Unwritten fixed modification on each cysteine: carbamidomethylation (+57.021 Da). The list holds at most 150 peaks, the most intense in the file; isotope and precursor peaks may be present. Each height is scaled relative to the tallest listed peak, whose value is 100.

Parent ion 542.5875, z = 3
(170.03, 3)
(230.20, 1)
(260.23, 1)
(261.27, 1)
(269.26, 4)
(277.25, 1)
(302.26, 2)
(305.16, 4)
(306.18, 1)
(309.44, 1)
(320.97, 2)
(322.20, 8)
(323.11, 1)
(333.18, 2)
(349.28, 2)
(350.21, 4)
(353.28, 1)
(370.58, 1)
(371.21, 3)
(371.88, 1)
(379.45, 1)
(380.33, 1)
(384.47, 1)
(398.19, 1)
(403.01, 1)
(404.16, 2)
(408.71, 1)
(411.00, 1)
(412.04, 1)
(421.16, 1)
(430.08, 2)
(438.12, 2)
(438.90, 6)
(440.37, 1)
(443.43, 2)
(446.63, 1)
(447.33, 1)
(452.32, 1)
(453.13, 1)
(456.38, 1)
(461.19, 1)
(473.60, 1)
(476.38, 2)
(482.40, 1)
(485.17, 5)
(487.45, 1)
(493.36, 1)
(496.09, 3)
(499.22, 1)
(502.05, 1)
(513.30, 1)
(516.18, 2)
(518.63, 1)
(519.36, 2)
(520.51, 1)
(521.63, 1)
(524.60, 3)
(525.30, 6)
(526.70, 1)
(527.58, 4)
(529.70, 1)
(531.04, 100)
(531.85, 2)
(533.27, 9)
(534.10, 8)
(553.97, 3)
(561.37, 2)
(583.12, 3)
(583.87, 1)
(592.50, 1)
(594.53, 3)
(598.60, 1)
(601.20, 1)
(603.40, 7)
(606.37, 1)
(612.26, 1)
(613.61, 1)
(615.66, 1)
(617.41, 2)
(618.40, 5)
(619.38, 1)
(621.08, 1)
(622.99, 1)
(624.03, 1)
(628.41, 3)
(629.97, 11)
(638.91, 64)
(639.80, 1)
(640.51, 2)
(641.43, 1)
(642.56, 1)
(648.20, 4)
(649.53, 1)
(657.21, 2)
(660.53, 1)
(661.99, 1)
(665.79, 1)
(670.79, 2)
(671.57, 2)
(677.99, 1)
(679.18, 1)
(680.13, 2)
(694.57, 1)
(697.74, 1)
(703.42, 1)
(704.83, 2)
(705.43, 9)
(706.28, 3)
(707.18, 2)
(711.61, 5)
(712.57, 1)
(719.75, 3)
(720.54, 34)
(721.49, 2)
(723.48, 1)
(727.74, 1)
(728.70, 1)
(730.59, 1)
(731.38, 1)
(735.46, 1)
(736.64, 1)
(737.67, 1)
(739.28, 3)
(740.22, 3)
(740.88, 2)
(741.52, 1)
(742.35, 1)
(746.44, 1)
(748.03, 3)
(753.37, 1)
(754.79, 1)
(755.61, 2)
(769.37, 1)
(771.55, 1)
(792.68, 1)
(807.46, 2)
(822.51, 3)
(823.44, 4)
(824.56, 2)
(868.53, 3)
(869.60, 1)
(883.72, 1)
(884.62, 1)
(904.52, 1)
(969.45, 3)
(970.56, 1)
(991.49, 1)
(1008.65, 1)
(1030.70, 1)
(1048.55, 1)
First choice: WYAVHTYSGYENK[+8.0142]
Probability: 99%
PTMs: a heavy SILAC label on K13; Formula: C70[13C]6H100N16[15N]2O22; Share of listed intensity explained: 36%; Bond coverage: 10 of 12; From protein: Transcription termination/antitermination protein NusG (nusG, P0C1S3); Residues: 10-22; Organism: Staphylococcus aureus; Precursor neutral mass: 1624.741 Da
What each peak is: {"269.26": "y(2)", "322.20": "a(2)", "350.21": "b(2)", "533.27": "b(9)^2", "553.97": "y(9)^2", "561.37": "y(4)", "603.40": "y(10)^2", "618.40": "y(5)", "619.38": "y(5) 13C", "629.97": "y(11)-18^2", "638.91": "y(11)^2", "705.43": "y(6)", "706.28": "y(6) 13C", "720.54": "y(12)^2", "868.53": "y(7)", "869.60": "y(7) 13C", "969.45": "y(8)", "970.56": "y(8) 13C"}

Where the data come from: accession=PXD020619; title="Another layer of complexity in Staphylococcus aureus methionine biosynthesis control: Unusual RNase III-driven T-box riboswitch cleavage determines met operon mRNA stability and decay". The sample was sourced from Staphylococcus aureus subsp. aureus str. Newman. Protease used: trypsin. These are CID spectra. Expect fragment mass errors of up to 0.5 m/z.